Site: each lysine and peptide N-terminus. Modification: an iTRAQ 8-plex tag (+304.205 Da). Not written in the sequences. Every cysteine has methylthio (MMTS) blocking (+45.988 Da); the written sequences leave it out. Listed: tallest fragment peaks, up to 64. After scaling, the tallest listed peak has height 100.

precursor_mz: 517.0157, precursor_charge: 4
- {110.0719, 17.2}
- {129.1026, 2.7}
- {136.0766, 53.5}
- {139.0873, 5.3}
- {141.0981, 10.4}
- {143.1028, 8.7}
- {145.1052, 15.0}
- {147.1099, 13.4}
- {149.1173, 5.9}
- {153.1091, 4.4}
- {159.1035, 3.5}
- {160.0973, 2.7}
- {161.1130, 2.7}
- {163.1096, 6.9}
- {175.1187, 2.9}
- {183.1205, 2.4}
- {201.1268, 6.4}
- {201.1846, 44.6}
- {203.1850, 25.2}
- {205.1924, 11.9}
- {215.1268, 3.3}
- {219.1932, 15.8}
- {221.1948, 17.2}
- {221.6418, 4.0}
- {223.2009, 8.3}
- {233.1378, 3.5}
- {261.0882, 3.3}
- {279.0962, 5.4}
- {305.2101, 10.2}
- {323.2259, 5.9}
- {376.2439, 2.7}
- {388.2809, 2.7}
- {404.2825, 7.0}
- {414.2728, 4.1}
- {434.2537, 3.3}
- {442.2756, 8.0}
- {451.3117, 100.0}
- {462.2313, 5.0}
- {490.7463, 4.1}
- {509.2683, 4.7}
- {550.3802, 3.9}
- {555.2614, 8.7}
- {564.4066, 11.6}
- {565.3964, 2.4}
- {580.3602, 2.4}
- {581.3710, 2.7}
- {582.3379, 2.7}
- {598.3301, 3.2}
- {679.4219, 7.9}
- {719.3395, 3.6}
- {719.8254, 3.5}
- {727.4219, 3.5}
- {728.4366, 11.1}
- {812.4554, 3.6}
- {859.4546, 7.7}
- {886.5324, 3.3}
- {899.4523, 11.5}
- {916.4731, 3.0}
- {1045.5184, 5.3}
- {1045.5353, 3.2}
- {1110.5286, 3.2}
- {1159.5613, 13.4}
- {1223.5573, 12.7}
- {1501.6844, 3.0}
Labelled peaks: y1 +K at 451.3117 | y2 +I at 564.4066 | y3 +D at 679.4219 | b5^2 at 462.2313 | b6^2 +G at 490.7463 | b7^2 +E at 555.2614 | b8 +N at 1223.5573 | b5-CH4SO at 859.4546 | b6-CH4SO at 916.4731 | b7-CH4SO at 1045.5184 | b8-CH4SO at 1159.5613 | a2 at 580.3602 | imm. Y at 136.0766 | tag ion at 305.2101
Peptide candidates:
1. M[Oxidation]RAEDGENYDIK - firm, 99%
Bonds covered: 7 of 11
From protein: Tubulin-specific chaperone A (TBCA, O75347)
Protein positions: 40-51
Species: Homo sapiens
Stretches of unproven order: M1-D5

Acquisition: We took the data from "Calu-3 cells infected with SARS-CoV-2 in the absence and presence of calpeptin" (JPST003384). Taxon: Homo sapiens. Sample details: strain: Calu-3; material: cells. The proteins were cleaved with trypsin. The peptides were measured on TripleTOF 5600.